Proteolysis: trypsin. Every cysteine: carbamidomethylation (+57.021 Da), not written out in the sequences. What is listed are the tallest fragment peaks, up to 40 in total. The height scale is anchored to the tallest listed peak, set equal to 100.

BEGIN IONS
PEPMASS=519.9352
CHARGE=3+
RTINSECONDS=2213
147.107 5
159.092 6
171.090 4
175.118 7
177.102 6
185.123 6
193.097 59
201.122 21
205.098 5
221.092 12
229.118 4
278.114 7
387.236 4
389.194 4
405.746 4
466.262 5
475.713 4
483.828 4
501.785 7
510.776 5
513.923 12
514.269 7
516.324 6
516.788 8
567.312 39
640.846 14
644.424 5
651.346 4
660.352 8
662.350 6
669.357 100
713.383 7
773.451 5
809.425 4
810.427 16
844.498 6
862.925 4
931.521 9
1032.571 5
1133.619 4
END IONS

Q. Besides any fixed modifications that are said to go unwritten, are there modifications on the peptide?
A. No modifications to list.

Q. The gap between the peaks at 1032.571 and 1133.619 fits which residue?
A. The distance between the peaks is 101.048, which fits the residue mass of threonine (T), 101.048.

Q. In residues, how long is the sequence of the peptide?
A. It contains 14 residues.

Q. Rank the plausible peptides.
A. GYGFTTSAEKEIVR - very strong

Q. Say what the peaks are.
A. y12^2+ (669.357) | a2 (193.097) | y10^2+ (567.312) | y11^2+ (640.846) | b2 (221.092) | y8 (931.521) | y12-18^2+ (660.352) | y9^2+ (516.788) | y1 (175.118) | b3 (278.114) | GF-28 internal (177.102) | y9 (1032.571) | y6 (773.451) | y8^2+ (466.262) | GF internal (205.098) | y10 (1133.619)

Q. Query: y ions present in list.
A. y1, y6, y8, y9, y10, y11 and y12.